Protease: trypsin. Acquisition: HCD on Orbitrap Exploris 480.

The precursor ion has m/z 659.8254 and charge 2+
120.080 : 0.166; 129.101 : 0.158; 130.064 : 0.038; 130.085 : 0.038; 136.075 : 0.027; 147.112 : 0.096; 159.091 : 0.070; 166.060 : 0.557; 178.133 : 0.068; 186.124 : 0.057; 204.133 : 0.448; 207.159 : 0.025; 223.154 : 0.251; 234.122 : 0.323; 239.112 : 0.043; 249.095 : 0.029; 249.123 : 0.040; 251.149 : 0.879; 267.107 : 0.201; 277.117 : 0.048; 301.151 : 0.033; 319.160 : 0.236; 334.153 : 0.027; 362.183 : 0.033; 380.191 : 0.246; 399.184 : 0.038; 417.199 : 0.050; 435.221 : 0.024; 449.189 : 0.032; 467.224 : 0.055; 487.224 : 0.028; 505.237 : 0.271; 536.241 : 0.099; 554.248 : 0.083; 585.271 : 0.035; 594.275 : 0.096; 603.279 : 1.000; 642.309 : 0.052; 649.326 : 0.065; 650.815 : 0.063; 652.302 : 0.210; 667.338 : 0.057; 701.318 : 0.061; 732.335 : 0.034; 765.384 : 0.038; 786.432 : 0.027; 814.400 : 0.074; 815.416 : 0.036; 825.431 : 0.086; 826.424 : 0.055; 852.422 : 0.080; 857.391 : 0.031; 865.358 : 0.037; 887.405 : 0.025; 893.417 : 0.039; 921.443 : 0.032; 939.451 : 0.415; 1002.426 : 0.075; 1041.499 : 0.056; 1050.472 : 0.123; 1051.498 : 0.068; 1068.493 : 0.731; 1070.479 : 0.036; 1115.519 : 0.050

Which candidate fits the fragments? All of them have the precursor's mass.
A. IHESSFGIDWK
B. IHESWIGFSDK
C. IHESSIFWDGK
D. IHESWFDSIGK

Choice C (IHESSIFWDGK).

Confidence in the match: 99%
Annotation:
147.112,y1
204.133,y2
319.160,y3
505.237,y4
652.302,y5
765.384,y6
852.422,y7
939.451,y8
1068.493,y9
603.279,y10++
251.149,b2
380.191,b3
467.224,b4
554.248,b5
667.338,b6
814.400,b7
1115.519,b9
129.101,y1-H2O
130.085,y1-NH3
186.124,y2-H2O
301.151,y3-H2O
487.224,y4-H2O
921.443,y8-H2O
594.275,y10-H2O++
362.183,b3-H2O
536.241,b5-H2O
649.326,b6-H2O
223.154,a2
650.815,precursor-H2O++
239.112,internal HE-CO
249.095,internal HE-H2O
267.107,internal HE
334.153,internal FW
435.221,internal SSIF
120.080,immonium F
159.091,immonium W